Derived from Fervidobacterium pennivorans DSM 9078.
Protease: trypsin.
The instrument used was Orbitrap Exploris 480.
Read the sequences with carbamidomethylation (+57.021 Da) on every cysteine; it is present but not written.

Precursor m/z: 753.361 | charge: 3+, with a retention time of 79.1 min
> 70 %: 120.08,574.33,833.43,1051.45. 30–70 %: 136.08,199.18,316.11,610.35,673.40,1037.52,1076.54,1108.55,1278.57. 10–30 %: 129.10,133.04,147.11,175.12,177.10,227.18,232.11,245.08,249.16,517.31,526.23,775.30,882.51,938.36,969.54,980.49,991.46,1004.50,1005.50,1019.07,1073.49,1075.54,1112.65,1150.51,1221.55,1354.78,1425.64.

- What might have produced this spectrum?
    IYSDRDWDVAGFCVGTLQR (prob. 99%)

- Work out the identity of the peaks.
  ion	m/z
y5	574.33
b8	1051.45
imm(F)	120.08
y7	833.43
y9	1037.52
y6	673.40
imm(Y)	136.08
b11	1278.57
y10	1108.55
a2	249.16
imm(C(cam))	133.04
y1	175.12
b9	1150.51
b10	1221.55
y8	980.49
y17++	991.46
b8++	526.23
b12	1425.64
y4	517.31

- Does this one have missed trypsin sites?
  1: after R5.